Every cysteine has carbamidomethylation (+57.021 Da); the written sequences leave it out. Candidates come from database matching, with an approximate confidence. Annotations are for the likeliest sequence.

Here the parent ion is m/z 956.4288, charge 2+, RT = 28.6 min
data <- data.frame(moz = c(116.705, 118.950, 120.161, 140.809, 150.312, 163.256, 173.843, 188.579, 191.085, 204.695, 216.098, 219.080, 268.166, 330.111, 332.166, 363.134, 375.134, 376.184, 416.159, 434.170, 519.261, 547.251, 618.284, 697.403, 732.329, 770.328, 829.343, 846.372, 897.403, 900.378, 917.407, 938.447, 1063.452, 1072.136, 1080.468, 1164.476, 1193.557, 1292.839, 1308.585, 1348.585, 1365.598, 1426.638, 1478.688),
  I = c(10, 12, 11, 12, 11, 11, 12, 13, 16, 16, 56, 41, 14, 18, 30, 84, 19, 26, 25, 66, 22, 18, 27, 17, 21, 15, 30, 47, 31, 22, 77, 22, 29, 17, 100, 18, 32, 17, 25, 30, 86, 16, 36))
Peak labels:
  191.085 internal M(ox)A-CO
  216.098 b2
  219.080 internal M(ox)A
  332.166 internal M(ox)AL
  363.134 b3
  376.184 y3
  416.159 b4-H2O
  434.170 b4
  519.261 a5
  547.251 b5
  618.284 y5
  732.329 y6
  829.343 y7-NH3
  846.372 y7
  900.378 y8-NH3
  917.407 y8
  1063.452 y9-NH3
  1080.468 y9
  1193.557 y10
  1308.585 y11
  1348.585 y12-NH3
  1365.598 y12
  1478.688 y13
Best match: SQM(ox)ALGDIYANNNQNDK
ID confidence: secure
Runners-up: n/a
Precursor mass error: +0.1 ppm
Observed mass: 1910.843 Da
Residues the ladder does not order: S1-Q2, N13-Q14, N15-K17

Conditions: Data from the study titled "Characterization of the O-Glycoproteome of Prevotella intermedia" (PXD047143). Organism(s): Prevotella intermedia ATCC 25611 = DSM 20706. Conditions of this sample: strain: ATCC 25611. The protease here was trypsin. Mass spectrometer: Orbitrap Fusion Lumos.